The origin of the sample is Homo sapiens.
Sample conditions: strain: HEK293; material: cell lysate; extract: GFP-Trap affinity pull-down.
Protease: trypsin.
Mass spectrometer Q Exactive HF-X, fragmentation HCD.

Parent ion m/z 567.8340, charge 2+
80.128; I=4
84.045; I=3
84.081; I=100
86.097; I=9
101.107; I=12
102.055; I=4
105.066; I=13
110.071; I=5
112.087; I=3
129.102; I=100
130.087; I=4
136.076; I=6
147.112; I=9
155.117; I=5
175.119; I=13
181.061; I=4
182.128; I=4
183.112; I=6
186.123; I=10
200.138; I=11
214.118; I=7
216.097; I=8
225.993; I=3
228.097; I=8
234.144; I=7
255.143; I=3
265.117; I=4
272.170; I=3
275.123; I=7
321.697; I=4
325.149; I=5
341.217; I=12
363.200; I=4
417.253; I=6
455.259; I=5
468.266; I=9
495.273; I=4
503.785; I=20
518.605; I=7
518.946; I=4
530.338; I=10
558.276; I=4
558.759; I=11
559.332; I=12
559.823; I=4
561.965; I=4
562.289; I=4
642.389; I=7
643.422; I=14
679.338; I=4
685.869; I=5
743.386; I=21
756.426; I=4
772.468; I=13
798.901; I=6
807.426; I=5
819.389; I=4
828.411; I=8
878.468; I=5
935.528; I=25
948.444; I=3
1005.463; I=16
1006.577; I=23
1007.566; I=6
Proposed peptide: KAYIEINRK
P(correct): 98%
Modified residues: none
Chemical formula: C51H87N15O14
Cleavages seen: 6 of 8
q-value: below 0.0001
Source protein: Zinc finger protein 638 (ZNF638, Q14966)
Order not fixed by the main ion series: I4-E5, N7-R8
Annotated peaks:
- 129.102: y1-H2O+
- 84.081: imm. K-NH3
- 935.528: y7+
- 503.785: y8++
- 772.468: y6+
- 101.107: a1+
- 200.138: b2+
- 530.338: y4+
- 86.097: imm. L/I
- 468.266: y7++
- 147.112: y1+
- 183.112: b2-NH3+
- 136.076: imm. Y
- 417.253: y3+
- 363.200: b3+
- 182.128: b2-H2O+
- 102.055: imm. E
- 495.273: y8-NH3++
- 130.087: y1-NH3+
- 84.045: imm. E-H2O
- 112.087: imm. R-NH3